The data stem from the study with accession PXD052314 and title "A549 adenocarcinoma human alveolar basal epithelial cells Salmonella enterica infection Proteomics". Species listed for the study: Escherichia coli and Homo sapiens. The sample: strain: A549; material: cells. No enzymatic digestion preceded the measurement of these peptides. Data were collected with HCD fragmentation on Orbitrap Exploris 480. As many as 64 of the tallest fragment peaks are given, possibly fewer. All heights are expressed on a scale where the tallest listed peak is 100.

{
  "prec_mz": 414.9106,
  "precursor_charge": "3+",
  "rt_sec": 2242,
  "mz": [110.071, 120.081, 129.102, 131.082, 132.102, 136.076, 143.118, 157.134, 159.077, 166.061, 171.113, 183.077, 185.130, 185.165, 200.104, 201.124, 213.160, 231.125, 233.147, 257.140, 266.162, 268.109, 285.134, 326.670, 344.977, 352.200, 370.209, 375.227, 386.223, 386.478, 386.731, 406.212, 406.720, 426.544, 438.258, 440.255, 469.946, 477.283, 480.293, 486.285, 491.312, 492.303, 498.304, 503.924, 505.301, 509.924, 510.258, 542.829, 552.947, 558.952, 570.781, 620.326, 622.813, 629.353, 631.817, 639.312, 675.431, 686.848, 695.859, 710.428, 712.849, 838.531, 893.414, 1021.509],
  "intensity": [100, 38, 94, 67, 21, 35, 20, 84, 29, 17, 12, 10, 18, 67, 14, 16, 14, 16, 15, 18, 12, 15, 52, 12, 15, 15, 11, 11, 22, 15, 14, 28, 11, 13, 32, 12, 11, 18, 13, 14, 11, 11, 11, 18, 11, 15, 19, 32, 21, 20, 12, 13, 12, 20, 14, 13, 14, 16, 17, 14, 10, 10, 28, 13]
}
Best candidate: SAAQLRIQKDI
Match confidence: 90%
Mods: none
Monoisotopic mass: 1241.7092 Da
Matched intensity: 12%
Precursor neutral mass: 1241.710 Da
Marked peaks: 131.082: a2, 542.829: y9++, 159.077: b2, 132.102: y1, 498.304: y8-H2O++, 375.227: y3